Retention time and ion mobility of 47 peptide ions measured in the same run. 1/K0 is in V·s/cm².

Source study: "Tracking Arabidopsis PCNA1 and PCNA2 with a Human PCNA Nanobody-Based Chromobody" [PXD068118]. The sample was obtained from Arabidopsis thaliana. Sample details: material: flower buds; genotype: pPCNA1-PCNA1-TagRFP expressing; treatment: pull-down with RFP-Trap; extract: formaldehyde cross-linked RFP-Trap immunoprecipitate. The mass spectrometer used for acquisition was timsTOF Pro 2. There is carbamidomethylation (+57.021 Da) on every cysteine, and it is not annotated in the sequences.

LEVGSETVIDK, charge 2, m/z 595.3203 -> 1/K0 0.879, RT 28.3 min
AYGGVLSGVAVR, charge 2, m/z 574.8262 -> 1/K0 0.886, RT 40.1 min
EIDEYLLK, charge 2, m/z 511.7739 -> 1/K0 0.859, RT 40.9 min
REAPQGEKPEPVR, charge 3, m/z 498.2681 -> 1/K0 0.808, RT 11.3 min
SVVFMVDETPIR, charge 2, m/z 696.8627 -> 1/K0 0.952, RT 58.7 min
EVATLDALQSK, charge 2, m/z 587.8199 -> 1/K0 0.871, RT 31.5 min
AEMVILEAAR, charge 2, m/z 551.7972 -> 1/K0 0.859, RT 44.2 min
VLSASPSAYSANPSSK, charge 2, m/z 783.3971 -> 1/K0 1.013, RT 20.6 min
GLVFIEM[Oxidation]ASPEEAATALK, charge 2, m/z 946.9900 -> 1/K0 1.123, RT 64.8 min
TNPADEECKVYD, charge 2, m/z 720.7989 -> 1/K0 0.930, RT 15.4 min
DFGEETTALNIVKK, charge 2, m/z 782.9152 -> 1/K0 1.049, RT 43.1 min
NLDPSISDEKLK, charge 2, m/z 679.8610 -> 1/K0 0.968, RT 24.2 min
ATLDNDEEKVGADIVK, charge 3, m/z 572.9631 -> 1/K0 0.857, RT 28.7 min
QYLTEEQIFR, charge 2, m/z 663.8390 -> 1/K0 0.944, RT 45.6 min
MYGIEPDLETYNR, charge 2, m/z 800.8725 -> 1/K0 1.016, RT 46.6 min
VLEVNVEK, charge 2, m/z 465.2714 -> 1/K0 0.826, RT 23.2 min
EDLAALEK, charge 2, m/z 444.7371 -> 1/K0 0.791, RT 23.1 min
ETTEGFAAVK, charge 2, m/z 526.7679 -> 1/K0 0.831, RT 20.6 min
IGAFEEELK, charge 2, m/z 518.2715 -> 1/K0 0.862, RT 34.2 min
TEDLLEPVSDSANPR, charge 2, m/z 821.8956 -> 1/K0 1.044, RT 37.9 min
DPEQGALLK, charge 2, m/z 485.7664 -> 1/K0 0.810, RT 21.7 min
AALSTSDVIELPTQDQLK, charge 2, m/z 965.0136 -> 1/K0 1.132, RT 58.6 min
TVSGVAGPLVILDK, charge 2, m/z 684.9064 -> 1/K0 0.969, RT 63.9 min
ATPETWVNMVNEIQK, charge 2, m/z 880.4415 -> 1/K0 1.070, RT 64.7 min
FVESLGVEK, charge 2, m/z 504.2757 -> 1/K0 0.827, RT 28.1 min
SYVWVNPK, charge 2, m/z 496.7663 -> 1/K0 0.837, RT 31.1 min
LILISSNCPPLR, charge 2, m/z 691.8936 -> 1/K0 0.952, RT 53.4 min
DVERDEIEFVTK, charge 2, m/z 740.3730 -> 1/K0 0.998, RT 34.8 min
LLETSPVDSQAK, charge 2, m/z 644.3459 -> 1/K0 0.979, RT 21.3 min
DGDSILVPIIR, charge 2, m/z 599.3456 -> 1/K0 0.886, RT 65.8 min
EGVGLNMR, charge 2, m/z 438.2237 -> 1/K0 0.783, RT 23.3 min
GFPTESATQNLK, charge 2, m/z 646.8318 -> 1/K0 0.930, RT 25.8 min
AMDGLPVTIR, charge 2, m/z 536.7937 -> 1/K0 0.845, RT 46.5 min
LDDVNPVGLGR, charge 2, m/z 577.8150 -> 1/K0 0.874, RT 33.1 min
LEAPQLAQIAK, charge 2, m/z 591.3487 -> 1/K0 0.896, RT 43.4 min
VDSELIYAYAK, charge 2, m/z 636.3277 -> 1/K0 0.939, RT 42.9 min
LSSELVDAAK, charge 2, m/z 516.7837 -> 1/K0 0.817, RT 24.0 min
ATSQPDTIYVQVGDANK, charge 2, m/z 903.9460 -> 1/K0 1.080, RT 32.6 min
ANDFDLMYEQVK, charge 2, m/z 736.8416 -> 1/K0 0.983, RT 49.6 min
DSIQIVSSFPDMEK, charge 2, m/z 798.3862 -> 1/K0 1.026, RT 59.1 min
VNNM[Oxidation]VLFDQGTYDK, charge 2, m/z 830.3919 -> 1/K0 1.050, RT 34.8 min
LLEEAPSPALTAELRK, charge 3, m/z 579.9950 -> 1/K0 0.847, RT 44.5 min
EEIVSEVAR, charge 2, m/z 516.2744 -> 1/K0 0.849, RT 22.3 min
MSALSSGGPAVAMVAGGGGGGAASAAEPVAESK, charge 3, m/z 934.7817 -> 1/K0 1.173, RT 50.1 min
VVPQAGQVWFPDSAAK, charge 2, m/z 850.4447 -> 1/K0 1.046, RT 50.7 min
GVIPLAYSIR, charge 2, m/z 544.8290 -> 1/K0 0.898, RT 55.7 min
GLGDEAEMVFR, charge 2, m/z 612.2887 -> 1/K0 0.899, RT 51.0 min